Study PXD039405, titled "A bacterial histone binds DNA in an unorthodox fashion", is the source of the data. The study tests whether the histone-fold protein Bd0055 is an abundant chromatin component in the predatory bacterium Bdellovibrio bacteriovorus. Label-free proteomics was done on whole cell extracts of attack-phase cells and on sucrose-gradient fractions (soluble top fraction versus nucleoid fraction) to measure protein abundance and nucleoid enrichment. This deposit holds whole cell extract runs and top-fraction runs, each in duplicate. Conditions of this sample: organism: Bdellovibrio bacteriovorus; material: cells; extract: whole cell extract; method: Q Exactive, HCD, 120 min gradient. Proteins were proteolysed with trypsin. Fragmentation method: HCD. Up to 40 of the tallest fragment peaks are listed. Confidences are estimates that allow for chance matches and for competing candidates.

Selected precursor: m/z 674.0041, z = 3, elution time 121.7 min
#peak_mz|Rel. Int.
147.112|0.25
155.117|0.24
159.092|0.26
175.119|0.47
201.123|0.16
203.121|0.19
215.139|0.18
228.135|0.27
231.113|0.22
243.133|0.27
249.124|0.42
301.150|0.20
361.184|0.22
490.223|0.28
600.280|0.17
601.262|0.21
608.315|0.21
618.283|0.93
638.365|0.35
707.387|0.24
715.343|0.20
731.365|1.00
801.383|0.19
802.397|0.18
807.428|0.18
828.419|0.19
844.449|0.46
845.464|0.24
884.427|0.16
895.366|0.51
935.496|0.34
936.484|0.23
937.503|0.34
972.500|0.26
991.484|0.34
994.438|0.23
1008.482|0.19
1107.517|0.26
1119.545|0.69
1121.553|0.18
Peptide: EFLNK[Carboxymethyl]ETQQLIQEADR
Estimated confidence: very weak, 35%
Not ruled out: something else, moderate, 65%
Observed mass: 2018.990 Da
Assignments:
175.119  y(1) +R
361.184  y(3) +AD
490.223  y(4) +E
618.283  y(5) +Q
731.365  y(6) +I
844.449  y(7) +L
972.500  y(8) +Q
601.262  y(5)-NH3
801.383  b(6)-H2O
249.124  a(2)